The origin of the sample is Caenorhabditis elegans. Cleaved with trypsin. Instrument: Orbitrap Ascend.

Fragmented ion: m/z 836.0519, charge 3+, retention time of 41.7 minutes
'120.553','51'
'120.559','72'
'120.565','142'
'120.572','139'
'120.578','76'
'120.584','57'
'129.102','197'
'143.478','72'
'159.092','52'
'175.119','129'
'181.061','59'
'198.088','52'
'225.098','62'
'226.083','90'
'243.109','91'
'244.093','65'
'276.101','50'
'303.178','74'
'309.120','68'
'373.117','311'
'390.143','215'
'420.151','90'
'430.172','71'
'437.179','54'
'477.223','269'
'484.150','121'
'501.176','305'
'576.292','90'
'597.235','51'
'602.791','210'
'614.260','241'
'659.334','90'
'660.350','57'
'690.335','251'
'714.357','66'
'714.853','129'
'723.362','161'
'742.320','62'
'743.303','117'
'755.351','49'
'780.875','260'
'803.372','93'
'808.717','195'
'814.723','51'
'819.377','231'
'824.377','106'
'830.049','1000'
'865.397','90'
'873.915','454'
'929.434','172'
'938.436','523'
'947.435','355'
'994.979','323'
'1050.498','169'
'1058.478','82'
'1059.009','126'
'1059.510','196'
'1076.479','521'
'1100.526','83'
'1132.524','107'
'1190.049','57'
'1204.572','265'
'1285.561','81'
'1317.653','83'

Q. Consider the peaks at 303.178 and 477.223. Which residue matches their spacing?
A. A residue mass of 174.046, that of cysteine (C) with propionamide, matches the observed gap of 174.045.

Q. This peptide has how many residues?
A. A total of 19 residues.

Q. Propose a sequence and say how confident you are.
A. QNM[+15.9949]QLEWDQLKEQENVC[+71.0371]QR (strong, 90%)

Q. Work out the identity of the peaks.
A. 830.049 is precursor-18^3 | 938.436 is y14^2 | 1076.479 is y8 | 873.915 is y13^2 | 947.435 is y7 | 994.979 is y15^2 | 373.117 is b3-17 | 501.176 is b4-17 | 477.223 is y3 | 1204.572 is y9 | 780.875 is y12^2 | 690.335 is y5 | 614.260 is b5-17 | 819.377 is y6 | 390.143 is b3 | 602.791 is y9^2 | 1059.510 is y16^2 isotope | 929.434 is y7-18 | 1050.498 is y16-17^2 | 723.362 is y11^2 | 175.119 is y1 | 714.853 is y11-17^2 | 1059.009 is y16^2 | 743.303 is b6-17 | 1132.524 is y17^2 | 243.109 is b2 | 659.334 is y10^2 | 226.083 is b2-17 | 865.397 is y13-17^2 | 576.292 is y4 | 1100.526 is y17-64^2 | 1317.653 is y10 | 1285.561 is b10-17 | 303.178 is y2 | 430.172 is int. WDQ | 714.357 is y11-18^2 | 244.093 is int. DQ | 742.320 is b6-18 | 225.098 is b2-18 | 159.092 is imm W | 814.723 is precursor-64^3 | 276.101 is int. M[+15.9949]Q | 755.351 is y17^3